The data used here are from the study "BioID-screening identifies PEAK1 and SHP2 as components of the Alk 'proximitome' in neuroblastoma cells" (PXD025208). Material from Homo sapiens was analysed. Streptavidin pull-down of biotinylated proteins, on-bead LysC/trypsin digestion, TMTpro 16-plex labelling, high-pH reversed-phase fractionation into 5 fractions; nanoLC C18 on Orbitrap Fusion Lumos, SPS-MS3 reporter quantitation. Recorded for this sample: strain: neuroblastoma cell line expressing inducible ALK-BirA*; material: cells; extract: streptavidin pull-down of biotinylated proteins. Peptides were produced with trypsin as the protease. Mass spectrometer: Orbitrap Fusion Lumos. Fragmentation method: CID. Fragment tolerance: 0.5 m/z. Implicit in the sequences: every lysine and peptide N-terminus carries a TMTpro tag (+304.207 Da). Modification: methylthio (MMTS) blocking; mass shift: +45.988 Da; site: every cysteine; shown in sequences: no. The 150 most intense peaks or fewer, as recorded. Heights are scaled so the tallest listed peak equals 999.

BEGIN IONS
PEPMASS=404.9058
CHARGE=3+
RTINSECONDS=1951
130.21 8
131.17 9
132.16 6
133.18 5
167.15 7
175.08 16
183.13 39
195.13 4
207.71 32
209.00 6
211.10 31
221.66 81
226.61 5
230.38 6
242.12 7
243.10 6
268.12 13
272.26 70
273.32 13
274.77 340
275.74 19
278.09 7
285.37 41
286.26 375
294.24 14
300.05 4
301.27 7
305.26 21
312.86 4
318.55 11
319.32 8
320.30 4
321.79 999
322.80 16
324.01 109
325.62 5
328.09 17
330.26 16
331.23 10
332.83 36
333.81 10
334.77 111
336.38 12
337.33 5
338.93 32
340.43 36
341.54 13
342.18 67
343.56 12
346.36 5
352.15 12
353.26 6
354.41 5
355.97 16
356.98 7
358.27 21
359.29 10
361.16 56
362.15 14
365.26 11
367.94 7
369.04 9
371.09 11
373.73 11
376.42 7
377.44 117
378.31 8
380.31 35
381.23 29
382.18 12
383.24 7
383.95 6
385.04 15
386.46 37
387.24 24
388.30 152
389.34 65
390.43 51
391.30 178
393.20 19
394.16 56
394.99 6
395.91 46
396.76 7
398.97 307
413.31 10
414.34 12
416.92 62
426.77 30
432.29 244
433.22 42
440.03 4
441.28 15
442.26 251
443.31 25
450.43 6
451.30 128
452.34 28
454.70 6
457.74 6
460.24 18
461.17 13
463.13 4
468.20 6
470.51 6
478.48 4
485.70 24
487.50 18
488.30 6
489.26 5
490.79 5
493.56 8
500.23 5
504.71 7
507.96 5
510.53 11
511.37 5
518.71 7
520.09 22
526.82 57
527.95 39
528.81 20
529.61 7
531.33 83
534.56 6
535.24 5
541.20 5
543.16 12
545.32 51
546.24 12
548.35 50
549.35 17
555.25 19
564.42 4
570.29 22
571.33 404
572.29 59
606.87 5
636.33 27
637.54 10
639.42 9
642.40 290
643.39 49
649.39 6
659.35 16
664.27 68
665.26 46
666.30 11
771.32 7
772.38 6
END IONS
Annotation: 361.16 -> y3 +SVR, 432.29 -> y4 +A, 545.32 -> y5 +I, 642.40 -> y6 +P, 321.79 -> y6(2+), 442.26 -> b1 +H, 221.66 -> b1(2+), 571.33 -> b2 +E, 286.26 -> b2(2+), 334.77 -> b3(2+) +P, 391.30 -> b4(2+) +I, 426.77 -> b5(2+) +A, 377.44 -> y7-H2O(2+), 398.97 -> prec-H2O(3+), 362.15 -> y3 iso1, 433.22 -> y4 iso1, 443.31 -> b1 iso1, 546.24 -> y5 iso1, 572.29 -> b2 iso1, 643.39 -> y6 iso1
Interpretation: HEPIASVR
P(correct): 98%
Close rivals: none in contention
Elemental formula: C47[13C]7H90N14[15N]2O15 | Error: +0.7 ppm | Share of listed intensity explained: 56% | Bonds covered: 5 of 7 | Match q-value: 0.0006 | Organism: Homo sapiens | Observed mass: 1211.696 Da | Order taken from the database: S6-R8